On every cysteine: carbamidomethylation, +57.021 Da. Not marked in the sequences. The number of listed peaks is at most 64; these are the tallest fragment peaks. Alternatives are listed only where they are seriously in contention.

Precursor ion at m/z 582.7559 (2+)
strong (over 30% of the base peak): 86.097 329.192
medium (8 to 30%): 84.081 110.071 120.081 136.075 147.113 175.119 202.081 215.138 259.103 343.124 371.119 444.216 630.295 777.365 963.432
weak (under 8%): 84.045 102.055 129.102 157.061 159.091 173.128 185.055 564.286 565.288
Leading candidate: SNGEFWDPGR, 0.99
Mods: none; Precursor error: -2.0 ppm; Intensity explained: 68%; Bond coverage: 7 of 9; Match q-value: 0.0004; Protein's organism: Homo sapiens; Measured neutral mass: 1163.497 Da; Residues the ladder does not order: S1-N2, P8-G9
Matched peaks: y3+ 329.192, y6+ 777.365, imm(F) 120.081, y5+ 630.295, b2+ 202.081, y8+ 963.432, y1+ 175.119, y4+ 444.216, b3+ 259.103, b4-NH3+ 371.119, b2-NH3+ 185.055, imm(E-H2O) 84.045, imm(W) 159.091, imm(E) 102.055

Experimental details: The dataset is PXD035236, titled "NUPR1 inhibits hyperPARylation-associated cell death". The sample comes from Homo sapiens. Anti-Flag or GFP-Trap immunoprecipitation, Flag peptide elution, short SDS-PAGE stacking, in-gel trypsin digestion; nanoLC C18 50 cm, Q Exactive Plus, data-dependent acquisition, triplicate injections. Digestion was done with trypsin. The fragmentation method was HCD, and the measurements were made on Q Exactive Plus.